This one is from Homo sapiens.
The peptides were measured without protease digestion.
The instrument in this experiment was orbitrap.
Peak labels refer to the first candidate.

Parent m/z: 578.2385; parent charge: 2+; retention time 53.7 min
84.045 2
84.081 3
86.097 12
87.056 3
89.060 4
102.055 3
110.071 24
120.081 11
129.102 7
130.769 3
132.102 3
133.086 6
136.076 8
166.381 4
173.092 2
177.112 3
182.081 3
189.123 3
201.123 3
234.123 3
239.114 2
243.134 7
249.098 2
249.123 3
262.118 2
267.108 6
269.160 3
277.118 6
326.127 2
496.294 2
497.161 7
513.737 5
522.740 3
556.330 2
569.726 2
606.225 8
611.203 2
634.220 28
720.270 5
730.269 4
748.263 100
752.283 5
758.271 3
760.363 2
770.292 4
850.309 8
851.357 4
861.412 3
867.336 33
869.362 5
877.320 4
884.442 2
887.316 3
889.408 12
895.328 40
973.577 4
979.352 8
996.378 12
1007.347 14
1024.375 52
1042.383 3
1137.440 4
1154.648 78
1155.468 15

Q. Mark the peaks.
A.
132.102 → y1
267.108 → b2
497.161 → b4
634.220 → b5
748.263 → b6
895.328 → b7
1024.375 → b8
243.134 → y2-H2O
249.098 → b2-H2O
877.320 → b7-H2O
1007.347 → b8-NH3
239.114 → a2
606.225 → a5
720.270 → a6
867.336 → a7
996.378 → a8
569.726 → prec-NH3^2
1155.468 → prec
234.123 → internal NF-CO
249.123 → internal FE-CO
262.118 → internal NF
277.118 → internal FE
84.045 → immonium E-H2O
86.097 → immonium L/I
87.056 → immonium N
102.055 → immonium E
110.071 → immonium H
120.081 → immonium F

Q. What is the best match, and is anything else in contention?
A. HEDDHNFEL
Match confidence: very high
Other contenders: none close

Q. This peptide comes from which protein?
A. Atlastin-2 (ATL2, Q8NHH9), residues 67 to 75.

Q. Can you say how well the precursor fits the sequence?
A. Error in ppm: -0.4 (calculated m/z 578.2387).